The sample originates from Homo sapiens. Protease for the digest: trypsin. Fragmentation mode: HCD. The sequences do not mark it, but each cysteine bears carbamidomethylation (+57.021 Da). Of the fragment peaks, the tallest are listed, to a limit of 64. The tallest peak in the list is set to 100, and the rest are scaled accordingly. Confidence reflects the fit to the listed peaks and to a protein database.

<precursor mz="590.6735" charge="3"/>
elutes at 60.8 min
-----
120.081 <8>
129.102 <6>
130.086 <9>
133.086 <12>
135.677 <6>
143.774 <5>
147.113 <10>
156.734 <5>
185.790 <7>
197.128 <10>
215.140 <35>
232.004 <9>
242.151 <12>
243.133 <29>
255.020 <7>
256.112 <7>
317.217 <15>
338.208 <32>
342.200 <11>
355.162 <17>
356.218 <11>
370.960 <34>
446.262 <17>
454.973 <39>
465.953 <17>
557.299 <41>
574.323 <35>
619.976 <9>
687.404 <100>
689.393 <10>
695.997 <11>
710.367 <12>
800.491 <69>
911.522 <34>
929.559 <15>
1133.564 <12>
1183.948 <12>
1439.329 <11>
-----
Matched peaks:
mz,ion
147.11,y1
317.22,y3
446.26,y4
574.32,y5
687.40,y6
800.49,y7
243.13,b2
356.22,b3
129.10,y1-H2O
130.09,y1-NH3
557.30,y5-NH3
911.52,y8-NH3
338.21,b3-H2O
710.37,b7-H2O
215.14,a2
242.15,internal-LQ
342.20,internal-ILD
Plausible peptides:
1) ELILDGSLQLIQEGLK selected as M+1 | very likely
Mods: none; Calculated mass: 1767.9982 Da; Bond coverage: 8 of 15; Protein: N(6)-adenine-specific methyltransferase METTL4 (METTL4, Q8N3J2); Residues: 156-171; Residues the ladder does not order: E1-L2, L4-Q9, G14-L15